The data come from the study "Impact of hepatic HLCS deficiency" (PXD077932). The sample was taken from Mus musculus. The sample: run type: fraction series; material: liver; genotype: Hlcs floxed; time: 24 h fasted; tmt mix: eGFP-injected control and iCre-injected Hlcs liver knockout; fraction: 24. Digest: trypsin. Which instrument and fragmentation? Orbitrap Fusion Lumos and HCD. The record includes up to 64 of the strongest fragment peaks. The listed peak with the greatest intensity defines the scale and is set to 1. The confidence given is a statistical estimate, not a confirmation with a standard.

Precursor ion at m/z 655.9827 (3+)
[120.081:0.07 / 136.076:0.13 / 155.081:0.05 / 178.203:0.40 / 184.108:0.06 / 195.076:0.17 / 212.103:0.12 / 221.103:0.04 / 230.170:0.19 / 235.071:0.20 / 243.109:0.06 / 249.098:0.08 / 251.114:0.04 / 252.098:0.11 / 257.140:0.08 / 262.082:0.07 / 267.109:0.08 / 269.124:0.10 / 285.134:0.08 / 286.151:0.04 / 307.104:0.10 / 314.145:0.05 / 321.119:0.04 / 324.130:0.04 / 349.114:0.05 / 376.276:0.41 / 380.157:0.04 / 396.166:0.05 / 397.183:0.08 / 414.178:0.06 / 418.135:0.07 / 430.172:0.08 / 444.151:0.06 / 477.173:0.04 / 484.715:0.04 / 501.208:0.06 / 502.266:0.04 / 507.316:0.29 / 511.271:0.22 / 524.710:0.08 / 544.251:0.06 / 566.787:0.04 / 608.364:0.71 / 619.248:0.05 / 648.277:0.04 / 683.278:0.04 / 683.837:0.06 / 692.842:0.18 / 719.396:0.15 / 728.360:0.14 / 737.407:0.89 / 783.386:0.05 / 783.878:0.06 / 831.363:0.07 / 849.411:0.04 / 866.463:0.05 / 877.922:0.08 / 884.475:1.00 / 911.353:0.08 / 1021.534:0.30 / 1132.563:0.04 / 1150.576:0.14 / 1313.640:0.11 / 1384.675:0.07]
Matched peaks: 884.475 y5+; 737.407 y4+; 608.364 y3+; 376.276 y1+; 1021.534 y6+; 507.316 y2+; 511.271 y6++; 230.170 tag ion; 692.842 y9++; 195.076 b2-NH3+; 719.396 y4-H2O+; 1150.576 y7+; 728.360 y10++; 136.076 imm Y; 212.103 b2+; 252.098 b3-NH3+; 1313.640 y8+; 269.124 b3+; 430.172 internal YEH; 285.134 internal HF; 877.922 y13++; 267.109 internal EH; 397.183 internal PGNQ; 249.098 internal EH-H2O; 257.140 internal HF-CO; 120.081 imm F; 1384.675 y9+; 184.108 a2+; 683.837 y9-H2O++; 501.208 internal AYEH; 243.109 internal NQ; 414.178 internal EHF; 783.878 y11-NH3++; 866.463 y5-H2O+; 783.386 y11-H2O++; 314.145 internal NQA; 396.166 internal EHF-H2O; 155.081 internal PG; 502.266 y6-H2O++; 849.411 y12++; 1132.563 y7-H2O+; 566.787 y7-H2O++; 251.114 b3-H2O+
Call: NPGNQAAYEHFETMK[TMT6plex]
Reliability: 0.98
Other possibilities: none in contention
Mods: a TMT 6/10/11-plex tag on K15
Backbone bonds with an ion: 12 of 14
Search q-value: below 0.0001
Species: Mus musculus
Observed mass: 1964.926 Da
Stretches of unproven order: N1-P2, N4-Q5